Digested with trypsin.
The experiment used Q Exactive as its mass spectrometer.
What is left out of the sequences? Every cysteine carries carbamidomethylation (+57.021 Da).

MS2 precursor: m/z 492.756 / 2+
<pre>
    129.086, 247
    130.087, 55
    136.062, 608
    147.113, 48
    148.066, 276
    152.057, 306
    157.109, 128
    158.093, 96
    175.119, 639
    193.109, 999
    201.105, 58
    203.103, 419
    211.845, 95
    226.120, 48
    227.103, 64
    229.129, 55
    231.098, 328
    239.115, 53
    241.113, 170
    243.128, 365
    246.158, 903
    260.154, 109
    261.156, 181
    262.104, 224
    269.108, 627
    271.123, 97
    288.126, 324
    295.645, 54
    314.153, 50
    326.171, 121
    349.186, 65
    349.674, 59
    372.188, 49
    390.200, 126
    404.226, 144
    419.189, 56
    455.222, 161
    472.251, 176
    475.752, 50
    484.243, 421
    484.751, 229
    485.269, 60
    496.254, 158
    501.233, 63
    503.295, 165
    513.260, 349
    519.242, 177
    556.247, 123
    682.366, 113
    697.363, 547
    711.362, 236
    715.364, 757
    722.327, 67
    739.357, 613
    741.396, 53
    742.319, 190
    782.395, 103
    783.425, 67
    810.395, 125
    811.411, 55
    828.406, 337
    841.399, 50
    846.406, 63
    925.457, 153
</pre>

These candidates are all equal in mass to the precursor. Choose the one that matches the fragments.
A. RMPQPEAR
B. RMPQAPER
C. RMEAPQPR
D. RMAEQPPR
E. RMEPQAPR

A
The number of matched b and y ions is 9 for A, 7 for B, 5 for C, 5 for D and 5 for E.

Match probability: 99%
Identified fragments:
- 175.119: y1
- 246.158: y2
- 472.251: y4
- 697.363: y6
- 349.186: y6 2+
- 828.406: y7
- 513.260: b4
- 739.357: b6
- 810.395: b7
- 157.109: y1-H2O
- 158.093: y1-NH3
- 229.129: y2-NH3
- 455.222: y4-NH3
- 271.123: b2-NH3
- 722.327: b6-NH3
- 260.154: a2
- 485.269: a4
- 711.362: a6
- 782.395: a7
- 484.243: p-NH3 2+
Looks chimeric with: HMPVEEGGK, 2+, precursor 492.23. Ions: y1 147.113, y3 261.156, b2 269.108, y4 390.200, y5 519.242, y7 715.364, y8 846.406